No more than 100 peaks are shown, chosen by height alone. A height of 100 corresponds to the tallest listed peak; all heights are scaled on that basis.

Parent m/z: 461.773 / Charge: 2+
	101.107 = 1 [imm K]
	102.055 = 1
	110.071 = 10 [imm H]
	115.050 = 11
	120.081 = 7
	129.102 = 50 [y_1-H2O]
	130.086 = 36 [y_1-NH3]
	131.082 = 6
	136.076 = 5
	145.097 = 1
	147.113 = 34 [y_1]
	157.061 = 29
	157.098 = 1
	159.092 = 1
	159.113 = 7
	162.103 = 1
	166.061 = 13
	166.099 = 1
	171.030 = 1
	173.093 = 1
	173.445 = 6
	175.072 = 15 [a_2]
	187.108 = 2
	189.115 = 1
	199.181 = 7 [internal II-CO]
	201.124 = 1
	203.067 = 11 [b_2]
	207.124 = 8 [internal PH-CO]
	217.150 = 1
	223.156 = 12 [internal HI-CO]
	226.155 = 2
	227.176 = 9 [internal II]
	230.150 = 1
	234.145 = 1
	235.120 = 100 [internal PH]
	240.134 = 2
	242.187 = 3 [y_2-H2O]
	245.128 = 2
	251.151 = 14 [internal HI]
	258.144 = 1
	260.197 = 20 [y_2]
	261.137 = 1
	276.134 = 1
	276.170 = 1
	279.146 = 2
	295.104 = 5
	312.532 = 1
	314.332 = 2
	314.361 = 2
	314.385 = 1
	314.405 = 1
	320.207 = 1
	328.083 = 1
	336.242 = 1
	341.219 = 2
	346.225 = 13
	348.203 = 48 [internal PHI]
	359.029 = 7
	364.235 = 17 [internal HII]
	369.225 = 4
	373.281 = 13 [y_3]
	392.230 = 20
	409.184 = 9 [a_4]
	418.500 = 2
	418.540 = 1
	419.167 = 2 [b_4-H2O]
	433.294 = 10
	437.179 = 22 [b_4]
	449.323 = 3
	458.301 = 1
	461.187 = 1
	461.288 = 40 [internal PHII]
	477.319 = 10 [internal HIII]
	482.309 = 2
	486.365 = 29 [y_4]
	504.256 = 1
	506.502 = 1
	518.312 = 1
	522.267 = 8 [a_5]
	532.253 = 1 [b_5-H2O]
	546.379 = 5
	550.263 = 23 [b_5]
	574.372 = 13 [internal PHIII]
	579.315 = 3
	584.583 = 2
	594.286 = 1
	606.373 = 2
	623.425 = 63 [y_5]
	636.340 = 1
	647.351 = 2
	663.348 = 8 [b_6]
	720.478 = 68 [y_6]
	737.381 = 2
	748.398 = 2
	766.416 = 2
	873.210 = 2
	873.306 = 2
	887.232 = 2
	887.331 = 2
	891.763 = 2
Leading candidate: SDPHIIIK
Chance of being right: 99%
Mods: none
Calculated monoisotopic mass: 921.5284 Da
Explained intensity: 76%
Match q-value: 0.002
Species: Homo sapiens
Stretches of unproven order: S1-D2

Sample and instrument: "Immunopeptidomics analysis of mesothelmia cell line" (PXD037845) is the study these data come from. The sample was taken from Homo sapiens. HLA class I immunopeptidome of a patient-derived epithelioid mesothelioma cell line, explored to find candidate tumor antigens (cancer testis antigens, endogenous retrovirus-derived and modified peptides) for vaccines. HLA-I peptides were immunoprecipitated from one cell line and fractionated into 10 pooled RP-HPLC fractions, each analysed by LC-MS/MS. Was there a digestion step? No, the peptides were measured without protease treatment. Acquisition was done on Orbitrap Fusion.